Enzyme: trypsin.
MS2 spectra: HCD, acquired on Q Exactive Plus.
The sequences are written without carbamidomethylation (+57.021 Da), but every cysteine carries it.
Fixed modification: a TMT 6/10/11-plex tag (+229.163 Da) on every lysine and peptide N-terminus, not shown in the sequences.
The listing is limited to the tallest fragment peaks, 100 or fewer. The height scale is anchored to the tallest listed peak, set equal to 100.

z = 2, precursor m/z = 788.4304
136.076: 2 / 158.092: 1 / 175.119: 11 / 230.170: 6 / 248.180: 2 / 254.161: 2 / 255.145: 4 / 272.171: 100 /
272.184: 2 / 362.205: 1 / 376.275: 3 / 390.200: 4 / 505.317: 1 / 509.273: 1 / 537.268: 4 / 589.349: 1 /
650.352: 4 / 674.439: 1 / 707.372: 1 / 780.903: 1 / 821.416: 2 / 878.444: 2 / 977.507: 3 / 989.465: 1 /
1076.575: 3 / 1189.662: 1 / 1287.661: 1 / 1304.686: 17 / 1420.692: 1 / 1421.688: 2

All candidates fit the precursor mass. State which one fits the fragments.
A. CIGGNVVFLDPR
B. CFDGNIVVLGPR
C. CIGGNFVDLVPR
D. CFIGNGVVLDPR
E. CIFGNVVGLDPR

Selected: D, CFIGNGVVLDPR.

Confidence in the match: confident, 99%
Interpreted peaks: 175.12 [y1]; 272.17 [y2]; 390.20 [b1]; 537.27 [b2]; 650.35 [b3]; 707.37 [b4]; 821.42 [b5]; 878.44 [b6]; 977.51 [b7]; 1076.58 [b8]; 1189.66 [b9]; 1304.69 [b10]; 158.09 [y1-17]; 254.16 [y2-18]; 255.15 [y2-17]; 1287.66 [b10-17]; 362.21 [a1]; 509.27 [a2]; 230.17 [tag ion]